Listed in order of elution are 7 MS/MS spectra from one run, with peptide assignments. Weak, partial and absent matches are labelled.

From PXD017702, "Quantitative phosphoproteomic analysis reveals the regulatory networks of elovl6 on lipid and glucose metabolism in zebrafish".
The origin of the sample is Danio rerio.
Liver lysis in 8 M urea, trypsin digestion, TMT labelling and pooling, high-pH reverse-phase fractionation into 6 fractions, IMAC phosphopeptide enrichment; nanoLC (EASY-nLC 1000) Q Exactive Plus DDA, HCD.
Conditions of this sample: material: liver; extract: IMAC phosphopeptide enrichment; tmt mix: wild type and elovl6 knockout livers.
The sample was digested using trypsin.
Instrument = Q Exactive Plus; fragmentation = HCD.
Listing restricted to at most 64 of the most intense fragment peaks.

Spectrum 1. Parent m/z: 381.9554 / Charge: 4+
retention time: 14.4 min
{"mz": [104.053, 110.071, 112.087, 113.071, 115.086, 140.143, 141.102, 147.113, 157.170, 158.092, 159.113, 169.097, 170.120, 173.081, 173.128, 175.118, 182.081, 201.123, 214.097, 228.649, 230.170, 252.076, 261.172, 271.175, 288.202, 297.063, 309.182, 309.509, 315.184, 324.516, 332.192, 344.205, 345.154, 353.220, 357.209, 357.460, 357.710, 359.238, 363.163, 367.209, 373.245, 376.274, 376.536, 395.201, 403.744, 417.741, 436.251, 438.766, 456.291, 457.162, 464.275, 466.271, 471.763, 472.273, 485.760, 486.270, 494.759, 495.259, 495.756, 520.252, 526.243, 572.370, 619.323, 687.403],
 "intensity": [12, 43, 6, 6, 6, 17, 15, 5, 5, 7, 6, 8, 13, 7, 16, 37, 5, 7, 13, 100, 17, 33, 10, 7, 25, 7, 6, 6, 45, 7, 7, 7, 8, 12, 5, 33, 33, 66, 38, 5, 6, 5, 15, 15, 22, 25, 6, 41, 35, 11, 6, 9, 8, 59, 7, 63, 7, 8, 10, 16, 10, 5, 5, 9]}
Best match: (tmt)-HS(ph)LREHPALR [99%]
Molecular formula: C60[13C]4H107N21[15N]O19P
Peak assignments:
immonium H 110.071
immonium R-NH3 112.087
internal PA-CO 141.102
y1-NH3 158.092
internal PA 169.097
y1 175.118
y4++ 228.649
tag ion 230.170
y2-NH3 271.175
y2 288.202
b4-H3PO4++ 353.220
p-H3PO4++++ 357.460
p-H3PO4++++ M+1 357.710
y3 359.238
b5-H3PO4++ 417.741
b2-H3PO4 436.251
y4 456.291
b6-H3PO4++ 486.270

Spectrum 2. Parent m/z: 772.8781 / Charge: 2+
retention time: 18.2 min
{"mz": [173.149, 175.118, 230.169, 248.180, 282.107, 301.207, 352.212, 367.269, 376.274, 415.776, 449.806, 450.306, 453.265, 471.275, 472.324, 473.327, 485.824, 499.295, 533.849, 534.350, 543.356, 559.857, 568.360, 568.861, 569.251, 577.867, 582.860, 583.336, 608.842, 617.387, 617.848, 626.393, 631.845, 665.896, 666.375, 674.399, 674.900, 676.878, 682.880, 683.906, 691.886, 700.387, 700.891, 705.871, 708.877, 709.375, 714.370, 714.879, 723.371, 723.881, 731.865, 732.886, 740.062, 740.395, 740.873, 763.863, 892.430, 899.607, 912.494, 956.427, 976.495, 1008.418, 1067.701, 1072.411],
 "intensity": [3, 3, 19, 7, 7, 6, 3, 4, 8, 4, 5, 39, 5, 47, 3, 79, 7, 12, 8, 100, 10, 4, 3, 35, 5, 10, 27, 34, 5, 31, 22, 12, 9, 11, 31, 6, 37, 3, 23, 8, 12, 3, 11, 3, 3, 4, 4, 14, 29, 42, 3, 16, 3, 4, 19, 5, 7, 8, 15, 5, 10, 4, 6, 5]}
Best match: no confident match

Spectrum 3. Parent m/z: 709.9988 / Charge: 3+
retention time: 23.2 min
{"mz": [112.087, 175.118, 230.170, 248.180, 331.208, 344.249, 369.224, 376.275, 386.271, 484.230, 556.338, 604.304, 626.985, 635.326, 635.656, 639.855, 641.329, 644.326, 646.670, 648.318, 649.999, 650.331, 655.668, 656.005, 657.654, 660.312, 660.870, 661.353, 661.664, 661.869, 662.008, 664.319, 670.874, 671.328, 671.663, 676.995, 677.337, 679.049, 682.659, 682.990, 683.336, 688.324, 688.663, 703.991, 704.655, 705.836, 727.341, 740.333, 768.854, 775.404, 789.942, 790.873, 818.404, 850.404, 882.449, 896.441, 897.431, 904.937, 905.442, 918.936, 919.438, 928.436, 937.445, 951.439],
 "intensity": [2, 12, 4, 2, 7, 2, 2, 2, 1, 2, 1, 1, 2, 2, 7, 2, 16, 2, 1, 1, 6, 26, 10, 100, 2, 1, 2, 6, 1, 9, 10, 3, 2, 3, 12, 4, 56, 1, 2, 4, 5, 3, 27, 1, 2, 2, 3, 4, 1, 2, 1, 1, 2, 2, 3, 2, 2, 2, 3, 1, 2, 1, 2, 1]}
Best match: unassigned

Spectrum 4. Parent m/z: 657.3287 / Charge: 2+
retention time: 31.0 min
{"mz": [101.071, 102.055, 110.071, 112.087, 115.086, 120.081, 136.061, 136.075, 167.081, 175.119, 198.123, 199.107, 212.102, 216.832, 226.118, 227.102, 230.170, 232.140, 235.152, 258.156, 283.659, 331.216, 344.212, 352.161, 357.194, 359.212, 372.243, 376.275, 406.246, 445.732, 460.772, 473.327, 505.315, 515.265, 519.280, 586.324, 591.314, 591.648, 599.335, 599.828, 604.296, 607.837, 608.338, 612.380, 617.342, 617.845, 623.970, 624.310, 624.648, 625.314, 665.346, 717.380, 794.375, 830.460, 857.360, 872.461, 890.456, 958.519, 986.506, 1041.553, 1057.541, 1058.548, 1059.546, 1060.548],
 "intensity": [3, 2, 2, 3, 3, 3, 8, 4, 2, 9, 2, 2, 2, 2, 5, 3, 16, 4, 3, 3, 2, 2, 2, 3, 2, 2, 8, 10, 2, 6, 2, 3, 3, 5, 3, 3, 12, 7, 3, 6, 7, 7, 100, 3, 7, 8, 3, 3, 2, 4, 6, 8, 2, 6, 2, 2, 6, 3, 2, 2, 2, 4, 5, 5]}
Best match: (tmt)-NMELIQT(ph)R [85%]
Molecular formula: C49[13C]4H94N14[15N]O19PS
Peak assignments:
immonium Q 101.071
immonium E 102.055
immonium R-NH3 112.087
y1 175.119
tag ion 230.170
y2-H3PO4 258.156
b1 344.212
b3 604.296
p-H3PO4++ 608.338
y5-H3PO4 612.380
b4 717.380
b5 830.460
y7-H3PO4 872.461
b6 958.519
b7-H3PO4 1041.553

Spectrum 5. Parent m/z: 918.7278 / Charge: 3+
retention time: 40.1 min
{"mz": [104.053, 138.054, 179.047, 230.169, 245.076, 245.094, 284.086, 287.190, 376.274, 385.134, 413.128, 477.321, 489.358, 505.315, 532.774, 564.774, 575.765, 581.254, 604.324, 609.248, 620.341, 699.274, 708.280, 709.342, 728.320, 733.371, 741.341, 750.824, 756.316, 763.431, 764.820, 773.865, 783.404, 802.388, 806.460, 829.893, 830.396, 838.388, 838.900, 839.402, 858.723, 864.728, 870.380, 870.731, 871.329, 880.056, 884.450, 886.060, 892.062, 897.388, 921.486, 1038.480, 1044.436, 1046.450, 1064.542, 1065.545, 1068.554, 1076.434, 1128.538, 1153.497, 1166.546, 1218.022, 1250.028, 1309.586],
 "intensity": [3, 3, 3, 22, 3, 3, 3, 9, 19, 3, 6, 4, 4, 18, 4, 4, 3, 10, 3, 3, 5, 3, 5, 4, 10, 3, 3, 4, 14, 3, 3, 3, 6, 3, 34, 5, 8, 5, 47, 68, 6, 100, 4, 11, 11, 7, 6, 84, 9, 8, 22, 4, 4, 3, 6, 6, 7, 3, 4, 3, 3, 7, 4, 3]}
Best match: (tmt)-DDSS(ph)DLDEGTMLQC(cam)DNC(cam)LK(tmt) [25%]; (tmt)-DDS(ph)SDLDEGTMLQC(cam)DNC(cam)LK(tmt) [10%]; (tmt)-DDSSDLDEGT(ph)MLQC(cam)DNC(cam)LK(tmt) [5%]
Same sequence; the site is what is uncertain.
Peak assignments, taking the likeliest candidate:
immonium M 104.053
tag ion 230.169
y1 376.274
y2 489.358
y4 763.431
p-H3PO4+++ 886.060
y6 1038.480
y7 1166.546

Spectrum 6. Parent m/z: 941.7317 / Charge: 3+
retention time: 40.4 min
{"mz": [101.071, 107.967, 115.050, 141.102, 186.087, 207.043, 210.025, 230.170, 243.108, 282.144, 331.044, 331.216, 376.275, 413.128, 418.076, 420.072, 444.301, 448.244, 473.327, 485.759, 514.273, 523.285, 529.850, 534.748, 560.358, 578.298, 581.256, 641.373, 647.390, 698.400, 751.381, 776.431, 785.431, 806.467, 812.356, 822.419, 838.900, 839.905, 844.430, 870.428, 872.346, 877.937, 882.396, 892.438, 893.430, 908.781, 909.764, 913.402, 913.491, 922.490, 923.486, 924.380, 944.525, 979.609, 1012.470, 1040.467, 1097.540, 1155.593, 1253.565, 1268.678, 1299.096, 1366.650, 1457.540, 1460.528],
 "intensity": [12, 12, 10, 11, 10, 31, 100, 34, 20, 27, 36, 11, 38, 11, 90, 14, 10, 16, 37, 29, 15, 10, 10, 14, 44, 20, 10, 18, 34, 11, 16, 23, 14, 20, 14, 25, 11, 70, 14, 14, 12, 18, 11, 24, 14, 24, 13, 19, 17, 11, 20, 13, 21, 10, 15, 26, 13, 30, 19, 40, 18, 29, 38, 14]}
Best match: (tmt)-TEGYAAFQEDS(ph)S(ph)ADDAESPSK(tmt) [85%]
Molecular formula: C107[13C]8H175N25[15N]2O51P2
Peak assignments:
immonium Q 101.071
tag ion 230.170
b1 331.216
y1 376.275
y3 560.358
y4 647.390
b5 751.381
y5 776.431
b6 822.419
b8 1097.540

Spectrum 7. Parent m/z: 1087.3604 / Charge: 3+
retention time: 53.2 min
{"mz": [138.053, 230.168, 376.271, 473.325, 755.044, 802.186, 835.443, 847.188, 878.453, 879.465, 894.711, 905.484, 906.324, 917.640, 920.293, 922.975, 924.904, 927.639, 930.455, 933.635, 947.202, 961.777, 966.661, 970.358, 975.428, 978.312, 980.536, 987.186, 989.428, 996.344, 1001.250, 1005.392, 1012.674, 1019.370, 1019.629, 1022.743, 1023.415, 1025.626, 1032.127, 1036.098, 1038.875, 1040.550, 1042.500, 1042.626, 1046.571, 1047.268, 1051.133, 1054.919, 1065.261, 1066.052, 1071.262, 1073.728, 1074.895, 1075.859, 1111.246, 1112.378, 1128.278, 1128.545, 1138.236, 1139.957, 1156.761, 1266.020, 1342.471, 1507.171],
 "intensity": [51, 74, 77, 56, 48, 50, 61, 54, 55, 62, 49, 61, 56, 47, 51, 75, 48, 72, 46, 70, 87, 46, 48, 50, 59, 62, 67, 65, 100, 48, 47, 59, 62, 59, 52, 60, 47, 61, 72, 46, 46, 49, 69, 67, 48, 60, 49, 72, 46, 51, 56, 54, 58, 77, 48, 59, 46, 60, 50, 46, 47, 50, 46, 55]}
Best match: unidentified